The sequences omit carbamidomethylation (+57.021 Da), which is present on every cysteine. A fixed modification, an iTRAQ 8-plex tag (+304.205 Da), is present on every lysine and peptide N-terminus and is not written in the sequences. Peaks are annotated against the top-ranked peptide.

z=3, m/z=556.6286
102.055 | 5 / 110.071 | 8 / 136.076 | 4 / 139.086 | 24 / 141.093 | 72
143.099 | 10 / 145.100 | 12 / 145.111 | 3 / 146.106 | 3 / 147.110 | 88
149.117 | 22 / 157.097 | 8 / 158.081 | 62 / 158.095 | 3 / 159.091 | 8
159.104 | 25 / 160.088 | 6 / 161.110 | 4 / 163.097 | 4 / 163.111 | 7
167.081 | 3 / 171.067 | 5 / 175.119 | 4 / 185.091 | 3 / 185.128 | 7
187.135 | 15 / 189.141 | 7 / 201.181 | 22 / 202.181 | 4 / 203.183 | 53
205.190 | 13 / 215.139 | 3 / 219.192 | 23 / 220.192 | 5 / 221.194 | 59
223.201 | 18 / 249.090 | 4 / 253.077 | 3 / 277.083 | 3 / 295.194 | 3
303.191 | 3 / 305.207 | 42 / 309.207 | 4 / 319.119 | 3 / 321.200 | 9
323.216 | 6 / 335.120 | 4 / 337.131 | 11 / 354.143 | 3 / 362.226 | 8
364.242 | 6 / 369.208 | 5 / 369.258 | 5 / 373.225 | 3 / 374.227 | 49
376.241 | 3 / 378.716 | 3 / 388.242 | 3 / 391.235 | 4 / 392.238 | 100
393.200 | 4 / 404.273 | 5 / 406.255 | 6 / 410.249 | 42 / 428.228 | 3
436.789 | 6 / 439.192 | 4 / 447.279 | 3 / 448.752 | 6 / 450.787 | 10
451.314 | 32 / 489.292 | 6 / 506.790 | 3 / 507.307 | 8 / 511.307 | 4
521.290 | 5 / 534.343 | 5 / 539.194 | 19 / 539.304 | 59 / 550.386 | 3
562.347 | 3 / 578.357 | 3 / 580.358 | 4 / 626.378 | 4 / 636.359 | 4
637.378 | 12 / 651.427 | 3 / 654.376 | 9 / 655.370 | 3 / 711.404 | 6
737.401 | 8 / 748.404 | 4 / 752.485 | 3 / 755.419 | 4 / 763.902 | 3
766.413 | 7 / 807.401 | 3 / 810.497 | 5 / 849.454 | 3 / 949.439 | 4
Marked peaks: 102.06 immonium E; 406.26 b1; 451.31 y1; 489.29 b2-H2O; 507.31 b2; 562.35 y2-H2O; 580.36 y2; 626.38 a3; 636.36 b3-H2O; 637.38 y3; 654.38 b3; 737.40 b4-H2O; 748.40 y4-H2O; 755.42 b4; 766.41 y4; 849.45 y5-CH4SO
Peptide call: TTFTM[Oxidation]EGEK
Chance of being right: 0.90
Alternative assignments: none close
Modified residues: oxidation on M5; Theoretical neutral mass: 1666.8697 Da; Matched intensity: 10%; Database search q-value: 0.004; Protein match: Intracellular fatty acid binding protein (C7M84_003131, A0A3R7QTV0); Protein's organism: Penaeus vannamei; Neutral mass: 1666.864 Da

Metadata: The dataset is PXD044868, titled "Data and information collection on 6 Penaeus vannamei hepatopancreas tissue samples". Biological source: Penaeus vannamei. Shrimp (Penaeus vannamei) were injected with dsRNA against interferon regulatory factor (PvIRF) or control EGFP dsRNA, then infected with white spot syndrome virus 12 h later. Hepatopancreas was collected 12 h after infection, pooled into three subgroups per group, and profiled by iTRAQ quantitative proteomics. Experimental condition: material: hepatopancreas; treatment: white spot syndrome virus infection; time: 12 h post infection. Digestion was done with trypsin. The data come from Q Exactive HF.